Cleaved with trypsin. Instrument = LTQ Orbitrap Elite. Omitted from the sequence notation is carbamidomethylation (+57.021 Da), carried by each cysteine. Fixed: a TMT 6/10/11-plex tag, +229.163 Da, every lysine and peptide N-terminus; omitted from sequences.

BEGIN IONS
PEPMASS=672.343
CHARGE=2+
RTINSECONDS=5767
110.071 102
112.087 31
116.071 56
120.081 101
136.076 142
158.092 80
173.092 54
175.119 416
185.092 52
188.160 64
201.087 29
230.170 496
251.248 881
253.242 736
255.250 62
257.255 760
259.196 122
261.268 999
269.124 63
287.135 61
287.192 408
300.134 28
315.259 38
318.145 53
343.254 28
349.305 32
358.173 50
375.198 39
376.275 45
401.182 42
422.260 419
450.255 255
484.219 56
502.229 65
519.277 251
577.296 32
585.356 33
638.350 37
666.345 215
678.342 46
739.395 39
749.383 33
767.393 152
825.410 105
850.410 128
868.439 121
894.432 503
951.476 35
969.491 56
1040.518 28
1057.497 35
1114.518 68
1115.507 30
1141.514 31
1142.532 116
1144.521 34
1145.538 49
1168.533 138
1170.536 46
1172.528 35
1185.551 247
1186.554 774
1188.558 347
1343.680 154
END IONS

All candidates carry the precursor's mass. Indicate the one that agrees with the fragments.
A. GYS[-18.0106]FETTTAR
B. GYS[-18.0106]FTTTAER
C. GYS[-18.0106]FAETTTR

Select B (GYS[-18.0106]FTTTAER).

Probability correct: 90%
Marked peaks:
y8 894.432
tag ion 230.170
a2 422.260
y1 175.119
b1 287.192
b2 450.255
b3 519.277
b4 666.345
precursor 1343.680
b5 767.393
imm(Y) 136.076
a1 259.196
b6 868.439
y7 825.410
imm(F) 120.081
y1-17 158.092
y2-17 287.135
b7 969.491
int. S[-18.0106]FT 318.145
y3-17 358.173
y6 678.342
y3 375.198
a5 739.395
a4 638.350
b7-18 951.476
y9 1057.497
b5-18 749.383
y5 577.296
imm(R-17) 112.087
b8 1040.518
int. S[-18.0106]FT-18 300.134